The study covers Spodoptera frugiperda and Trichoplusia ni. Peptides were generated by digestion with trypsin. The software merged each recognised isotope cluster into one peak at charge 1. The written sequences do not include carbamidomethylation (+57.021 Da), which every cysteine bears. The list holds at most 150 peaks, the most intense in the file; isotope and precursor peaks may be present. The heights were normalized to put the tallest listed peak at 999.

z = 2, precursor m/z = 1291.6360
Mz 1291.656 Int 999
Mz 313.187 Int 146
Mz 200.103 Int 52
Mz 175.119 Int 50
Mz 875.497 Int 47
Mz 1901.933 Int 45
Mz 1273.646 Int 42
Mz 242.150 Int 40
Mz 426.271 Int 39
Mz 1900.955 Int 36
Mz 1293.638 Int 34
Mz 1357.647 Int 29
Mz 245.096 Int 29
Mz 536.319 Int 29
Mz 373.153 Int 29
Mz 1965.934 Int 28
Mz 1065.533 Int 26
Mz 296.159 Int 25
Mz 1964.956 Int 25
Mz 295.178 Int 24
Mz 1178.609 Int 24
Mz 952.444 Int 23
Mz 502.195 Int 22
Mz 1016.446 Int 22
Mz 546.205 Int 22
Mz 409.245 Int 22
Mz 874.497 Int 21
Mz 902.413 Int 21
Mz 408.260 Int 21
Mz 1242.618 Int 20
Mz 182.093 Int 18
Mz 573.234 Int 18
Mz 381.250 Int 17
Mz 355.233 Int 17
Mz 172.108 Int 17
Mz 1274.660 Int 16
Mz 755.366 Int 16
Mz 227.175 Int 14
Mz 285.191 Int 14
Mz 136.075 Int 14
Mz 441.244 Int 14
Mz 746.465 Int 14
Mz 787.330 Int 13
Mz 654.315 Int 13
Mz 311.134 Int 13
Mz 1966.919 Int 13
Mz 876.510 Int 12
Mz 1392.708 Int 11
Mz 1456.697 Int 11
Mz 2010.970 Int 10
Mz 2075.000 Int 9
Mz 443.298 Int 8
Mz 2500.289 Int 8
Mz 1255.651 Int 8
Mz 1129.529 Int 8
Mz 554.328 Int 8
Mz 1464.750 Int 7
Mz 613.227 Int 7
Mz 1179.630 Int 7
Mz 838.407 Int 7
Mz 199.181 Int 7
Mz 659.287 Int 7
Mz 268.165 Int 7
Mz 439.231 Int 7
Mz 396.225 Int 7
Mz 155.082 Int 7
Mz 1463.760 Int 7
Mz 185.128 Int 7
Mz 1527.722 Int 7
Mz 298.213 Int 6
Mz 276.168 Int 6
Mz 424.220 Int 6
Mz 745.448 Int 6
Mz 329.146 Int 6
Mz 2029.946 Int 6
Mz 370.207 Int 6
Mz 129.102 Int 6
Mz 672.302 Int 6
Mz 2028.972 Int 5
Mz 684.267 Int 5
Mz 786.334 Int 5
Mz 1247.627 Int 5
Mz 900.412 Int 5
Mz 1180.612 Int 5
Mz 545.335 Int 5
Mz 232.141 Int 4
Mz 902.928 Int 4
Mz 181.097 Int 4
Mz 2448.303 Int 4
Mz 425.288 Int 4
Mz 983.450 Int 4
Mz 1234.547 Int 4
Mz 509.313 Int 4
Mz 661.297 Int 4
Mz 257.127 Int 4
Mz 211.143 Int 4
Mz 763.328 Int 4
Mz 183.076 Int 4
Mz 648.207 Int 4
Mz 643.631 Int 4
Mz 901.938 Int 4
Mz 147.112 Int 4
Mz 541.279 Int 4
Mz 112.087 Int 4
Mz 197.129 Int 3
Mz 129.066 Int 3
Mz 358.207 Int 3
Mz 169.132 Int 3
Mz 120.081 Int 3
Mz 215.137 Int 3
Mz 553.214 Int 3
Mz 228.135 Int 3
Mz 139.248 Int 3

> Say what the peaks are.
y(1) 175.12 | y(2) 276.17 | y(3) 439.23 | y(5) 654.32 | y(6) 755.37 | y(7) 902.41 | y(8) 1016.45 | y(9) 1129.53 | y(10) 1242.62 | y(11) 1357.65 | y(12) 1456.70 | y(13) 1527.72 | b(2) 200.10 | b(3) 313.19 | b(4) 426.27 | b(5) 554.33 | y(7)-64 838.41 | y(8)-64 952.44 | y(9)-64 1065.53 | y(10)-64 1178.61 | y(11)-64 1293.64 | y(12)-64 1392.71 | b(2)-18 182.09 | b(2)-17 183.08 | b(3)-18 295.18 | b(3)-17 296.16 | b(4)-18 408.26 | b(4)-17 409.25 | b(5)-18 536.32 | a(2) 172.11 | a(3) 285.19 | internal AL 185.13 | internal LL-28 199.18 | internal LL 227.18 | internal LN 228.14 | internal LQ 242.15 | internal PM[+15.9949] 245.10 | internal ALL 298.21 | internal QEA-18 311.13 | internal QEA 329.15 | internal LLQ 355.23 | internal QPM[+15.9949] 373.15 | internal PM[+15.9949]QE 502.20 | internal PM[+15.9949]QEA 573.23 | internal PM[+15.9949]QEAV 672.30 | imm R-17 112.09 | imm Y 136.08

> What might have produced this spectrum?
  QALLQPM[+15.9949]QEAVDLLNM[+15.9949]TNTYTR	99%